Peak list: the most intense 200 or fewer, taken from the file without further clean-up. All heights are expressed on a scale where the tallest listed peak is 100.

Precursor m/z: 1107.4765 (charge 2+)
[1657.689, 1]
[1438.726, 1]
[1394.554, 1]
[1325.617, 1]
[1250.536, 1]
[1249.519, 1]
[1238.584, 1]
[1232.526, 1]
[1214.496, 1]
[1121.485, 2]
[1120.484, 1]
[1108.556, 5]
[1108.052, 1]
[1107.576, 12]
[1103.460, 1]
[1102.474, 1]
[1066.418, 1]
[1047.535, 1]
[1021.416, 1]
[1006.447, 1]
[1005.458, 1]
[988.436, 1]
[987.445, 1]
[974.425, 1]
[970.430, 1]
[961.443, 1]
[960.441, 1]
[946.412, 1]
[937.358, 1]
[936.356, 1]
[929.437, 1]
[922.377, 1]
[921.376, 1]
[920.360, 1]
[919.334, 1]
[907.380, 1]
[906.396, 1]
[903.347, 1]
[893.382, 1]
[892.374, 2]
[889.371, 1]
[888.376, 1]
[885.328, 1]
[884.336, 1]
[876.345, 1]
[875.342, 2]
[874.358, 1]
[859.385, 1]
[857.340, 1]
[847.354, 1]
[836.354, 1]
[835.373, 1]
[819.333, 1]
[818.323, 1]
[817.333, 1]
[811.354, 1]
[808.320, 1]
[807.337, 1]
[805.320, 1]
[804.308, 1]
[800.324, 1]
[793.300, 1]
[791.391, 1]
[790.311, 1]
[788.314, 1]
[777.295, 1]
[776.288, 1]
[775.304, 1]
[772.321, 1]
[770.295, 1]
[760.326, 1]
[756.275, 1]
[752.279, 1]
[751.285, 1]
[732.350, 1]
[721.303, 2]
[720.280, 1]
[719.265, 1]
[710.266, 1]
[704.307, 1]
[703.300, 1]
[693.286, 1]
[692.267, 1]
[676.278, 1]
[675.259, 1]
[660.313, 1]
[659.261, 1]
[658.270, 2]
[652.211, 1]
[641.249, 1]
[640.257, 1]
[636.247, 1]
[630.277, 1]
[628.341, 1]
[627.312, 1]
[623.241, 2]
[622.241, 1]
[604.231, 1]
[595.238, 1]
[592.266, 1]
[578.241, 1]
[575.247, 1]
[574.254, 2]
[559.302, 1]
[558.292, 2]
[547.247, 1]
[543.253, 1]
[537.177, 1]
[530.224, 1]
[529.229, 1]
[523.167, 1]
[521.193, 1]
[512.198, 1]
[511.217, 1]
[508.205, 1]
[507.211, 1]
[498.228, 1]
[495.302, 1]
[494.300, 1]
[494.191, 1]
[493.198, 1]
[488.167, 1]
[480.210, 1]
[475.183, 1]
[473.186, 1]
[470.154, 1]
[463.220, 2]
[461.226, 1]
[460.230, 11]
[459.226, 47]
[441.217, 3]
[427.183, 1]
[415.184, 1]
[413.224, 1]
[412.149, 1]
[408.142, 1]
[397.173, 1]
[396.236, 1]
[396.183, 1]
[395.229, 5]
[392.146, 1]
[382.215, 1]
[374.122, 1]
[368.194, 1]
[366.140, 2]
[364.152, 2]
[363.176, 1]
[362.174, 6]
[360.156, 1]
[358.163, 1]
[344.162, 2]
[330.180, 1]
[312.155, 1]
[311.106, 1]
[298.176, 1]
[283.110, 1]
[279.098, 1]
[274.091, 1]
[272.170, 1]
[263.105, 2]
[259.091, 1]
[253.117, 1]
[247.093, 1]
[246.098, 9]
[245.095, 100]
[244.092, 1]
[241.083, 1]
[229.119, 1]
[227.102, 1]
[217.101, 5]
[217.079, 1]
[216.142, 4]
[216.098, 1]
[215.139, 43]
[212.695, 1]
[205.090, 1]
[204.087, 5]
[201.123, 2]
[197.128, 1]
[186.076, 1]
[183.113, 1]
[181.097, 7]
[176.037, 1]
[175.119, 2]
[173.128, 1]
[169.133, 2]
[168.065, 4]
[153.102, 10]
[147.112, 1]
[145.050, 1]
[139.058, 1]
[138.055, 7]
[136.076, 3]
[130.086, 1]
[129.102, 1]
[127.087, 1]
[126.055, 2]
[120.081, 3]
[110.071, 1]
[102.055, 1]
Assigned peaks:
* 102.06 = E immonium
* 120.08 = F immonium
* 136.08 = Y immonium
* 173.13 = a2
* 183.11 = b2-H2O
* 197.13 = y2-H2O
* 201.12 = b2
* 215.14 = y2
* 216.14 = y2 isotope
* 298.18 = y3-CH4SO
* 330.18 = b3-H2O
* 344.16 = y3-H2O
* 358.16 = int LDE
* 362.17 = y3
* 363.18 = y3 isotope
* 364.15 = int TFD
* 374.12 = int DEE
* 392.15 = int FDE
* 395.23 = y4-CH4SO
* 396.24 = y4-CH4SO isotope
* 408.14 = int DEY
* 415.18 = int GLDE
* 441.22 = y4-H2O
* 459.23 = y4
* 460.23 = y4 isotope
* 463.22 = b4
* 494.30 = y5-CH4SO
* 507.21 = int YDEV
* 523.17 = int DEYD
* 558.29 = y5
* 574.25 = b5-H2O
* 592.27 = b5
* 703.30 = b6-H2O
* 704.31 = b6-H2O isotope
* 721.30 = b6
* 817.33 = b7-H2O
* 818.32 = b7-NH3
* 819.33 = b7-NH3 isotope
* 874.36 = b8-H2O
* 875.34 = b8-NH3
* 876.35 = b8-NH3 isotope
* 892.37 = b8
* 893.38 = b8 isotope
* 987.45 = b9-H2O
* 988.44 = b9-NH3
* 1005.46 = b9
* 1102.47 = b10-H2O
* 1103.46 = b10-NH3
* 1120.48 = b10
* 1121.49 = b10 isotope
* 1249.52 = b11
* 1394.55 = b12-H2O
Proposed sequence: VTFDEENGLDEYDEVPM[+15.9949]PV
P(correct): 99%
Elemental formula: C96H140N20O38S
Monoisotopic mass: 2212.9358 Da
Precursor error: +1.2 ppm
Matched intensity: 38%
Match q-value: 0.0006
Organism: Mus musculus
Measured neutral mass: 2212.938 Da
Residues the ladder does not order: V1-T2, F3-D4, N7-G8, Y12-E14, P18-V19

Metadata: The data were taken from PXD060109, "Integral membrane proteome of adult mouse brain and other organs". This sample is of Mus musculus origin. Sample conditions: genotype: wild type; material: lung; extract: integral membrane fraction (carbonate-extracted); time: adult. The proteins underwent trypsin digestion.